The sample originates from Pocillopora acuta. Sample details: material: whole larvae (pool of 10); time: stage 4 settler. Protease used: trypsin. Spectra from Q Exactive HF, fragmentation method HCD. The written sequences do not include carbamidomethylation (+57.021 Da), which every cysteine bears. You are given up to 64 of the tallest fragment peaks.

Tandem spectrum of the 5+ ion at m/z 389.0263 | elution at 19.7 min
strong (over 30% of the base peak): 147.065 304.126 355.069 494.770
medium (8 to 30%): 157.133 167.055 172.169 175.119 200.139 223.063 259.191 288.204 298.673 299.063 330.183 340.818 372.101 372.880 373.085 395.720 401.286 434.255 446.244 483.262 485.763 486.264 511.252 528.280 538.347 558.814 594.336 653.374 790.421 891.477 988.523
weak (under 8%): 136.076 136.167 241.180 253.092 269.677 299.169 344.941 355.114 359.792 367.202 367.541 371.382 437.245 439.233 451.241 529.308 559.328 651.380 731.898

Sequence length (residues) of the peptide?
17 residues in total.

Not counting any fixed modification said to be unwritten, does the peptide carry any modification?
None to report.

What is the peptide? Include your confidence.
- LKDNGLLAKPTHDHIIR: 0.99

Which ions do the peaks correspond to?
y8++ 494.770
y6++ 395.720
y11+++ 434.255
y4 538.347
y2 288.204
b5-NH3 511.252
y5 653.374
y9++ 558.814
y1 175.119
y7++ 446.244
y10++ 594.336
y7 891.477
y3 401.286
b5 528.280
internal-AK 200.139
y8 988.523
y8+++ 330.183
y8-H2O++ 485.763
y9+++ 372.880
internal-HD 253.092
y4++ 269.677